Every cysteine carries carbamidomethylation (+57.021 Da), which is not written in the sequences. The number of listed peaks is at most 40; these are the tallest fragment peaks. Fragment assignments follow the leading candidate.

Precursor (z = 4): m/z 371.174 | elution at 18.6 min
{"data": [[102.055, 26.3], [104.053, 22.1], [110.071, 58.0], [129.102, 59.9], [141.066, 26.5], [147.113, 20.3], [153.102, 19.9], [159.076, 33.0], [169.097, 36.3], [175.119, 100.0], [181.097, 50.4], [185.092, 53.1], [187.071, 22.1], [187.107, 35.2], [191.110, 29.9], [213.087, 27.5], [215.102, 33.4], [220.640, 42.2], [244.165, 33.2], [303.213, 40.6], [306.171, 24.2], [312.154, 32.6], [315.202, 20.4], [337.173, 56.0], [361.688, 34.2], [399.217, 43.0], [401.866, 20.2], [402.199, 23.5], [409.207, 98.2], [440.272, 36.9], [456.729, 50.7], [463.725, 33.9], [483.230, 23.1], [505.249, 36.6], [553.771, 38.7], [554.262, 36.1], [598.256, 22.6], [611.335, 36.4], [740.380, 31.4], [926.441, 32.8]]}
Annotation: 175.119 [y1], 303.213 [y2], 440.272 [y3], 220.640 [y3^2], 611.335 [y5], 306.171 [y5^2], 740.380 [y6], 926.441 [y8], 463.725 [y8^2], 215.102 [b2], 312.154 [b3], 409.207 [b4], 361.688 [y6-18^2], 187.107 [a2], 159.076 [internal GE-28], 185.092 [internal DP-28], 187.071 [internal GE], 213.087 [internal DP], 102.055 [immonium E], 104.053 [immonium M], 110.071 [immonium H]
Peptide matches:
* VDPPM[+15.9949]GEEGNHKR, probability 0.99
Modified residues: oxidation on M5 | Formula: C60H96N20O22S | Theoretical neutral mass: 1480.6729 Da | Matched intensity: 57% | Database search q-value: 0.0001 | From protein: La-related protein 1 (LARP1, Q6PKG0) | Protein positions: 1026-1038

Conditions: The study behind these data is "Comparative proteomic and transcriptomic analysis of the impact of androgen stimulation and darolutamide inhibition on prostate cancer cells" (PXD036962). The sample material stems from Homo sapiens. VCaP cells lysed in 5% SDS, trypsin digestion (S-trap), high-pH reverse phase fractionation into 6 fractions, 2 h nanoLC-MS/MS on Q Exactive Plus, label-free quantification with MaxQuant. Sample conditions: strain: VCaP; material: prostate cancer cell line. For digestion, trypsin was used. The peptide ions were fragmented by HCD; the mass spectrometer was Q Exactive Plus.